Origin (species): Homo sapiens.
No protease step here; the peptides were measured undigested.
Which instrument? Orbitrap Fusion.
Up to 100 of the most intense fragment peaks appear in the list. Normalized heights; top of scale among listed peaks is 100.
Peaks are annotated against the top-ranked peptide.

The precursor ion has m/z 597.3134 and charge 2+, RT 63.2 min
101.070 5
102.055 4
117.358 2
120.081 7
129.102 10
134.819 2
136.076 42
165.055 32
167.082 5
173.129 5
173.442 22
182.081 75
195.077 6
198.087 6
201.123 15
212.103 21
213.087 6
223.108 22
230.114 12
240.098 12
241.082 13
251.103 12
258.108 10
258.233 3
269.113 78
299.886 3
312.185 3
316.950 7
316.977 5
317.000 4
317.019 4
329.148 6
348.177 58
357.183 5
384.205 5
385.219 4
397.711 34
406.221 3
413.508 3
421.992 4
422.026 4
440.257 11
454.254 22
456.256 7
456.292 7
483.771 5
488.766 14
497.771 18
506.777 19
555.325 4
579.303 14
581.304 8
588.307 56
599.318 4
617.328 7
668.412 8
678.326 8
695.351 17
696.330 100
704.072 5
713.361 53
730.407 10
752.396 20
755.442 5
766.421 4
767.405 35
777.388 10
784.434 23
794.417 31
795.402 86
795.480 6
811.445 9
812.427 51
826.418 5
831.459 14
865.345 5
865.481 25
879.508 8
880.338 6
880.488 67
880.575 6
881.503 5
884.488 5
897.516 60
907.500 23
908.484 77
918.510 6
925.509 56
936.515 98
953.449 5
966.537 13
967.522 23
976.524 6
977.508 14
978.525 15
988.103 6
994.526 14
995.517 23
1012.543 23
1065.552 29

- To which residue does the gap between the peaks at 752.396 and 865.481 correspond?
  With a residue mass of 113.084, leucine or isoleucine (L/I) matches the gap of 113.085.

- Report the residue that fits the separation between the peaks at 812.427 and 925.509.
  The difference is 113.082, which corresponds to leucine or isoleucine (L/I), residue mass 113.084.

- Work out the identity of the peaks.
  182.081 y1 +Y | 269.113 y2 +S | 752.396 y6 | 865.481 y7 +L | 936.515 y8 +A | 1065.552 y9 +E | 258.108 b2 +QE | 329.148 b3 +A | 713.361 b6 +LRD | 357.183 b6++ | 812.427 b7 +V | 925.509 b8 +L | 1012.543 b9 +S | 506.777 b9++ | 251.103 y2-H2O | 918.510 y8-H2O | 240.098 b2-H2O | 241.082 b2-NH3 | 581.304 b5-NH3 | 695.351 b6-H2O | 696.330 b6-NH3 | 348.177 b6-H2O++ | 794.417 b7-H2O | 795.402 b7-NH3 | 397.711 b7-H2O++ | 907.500 b8-H2O | 908.484 b8-NH3 | 454.254 b8-H2O++ | 994.526 b9-H2O | 995.517 b9-NH3 | 497.771 b9-H2O++ | 101.070 a1 | 230.114 a2 | 784.434 a7 | 897.516 a8 | 588.307 precursor-H2O++ | 173.129 internal LS-CO | 201.123 internal LS | 385.219 internal LRD | 456.256 internal ALRD | 102.055 Imm-E | 136.076 Imm-Y

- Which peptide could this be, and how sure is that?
  QEALRDVLSY - 99%

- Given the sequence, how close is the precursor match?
  The m/z calculates to 597.3117, so the error is +2.9 ppm.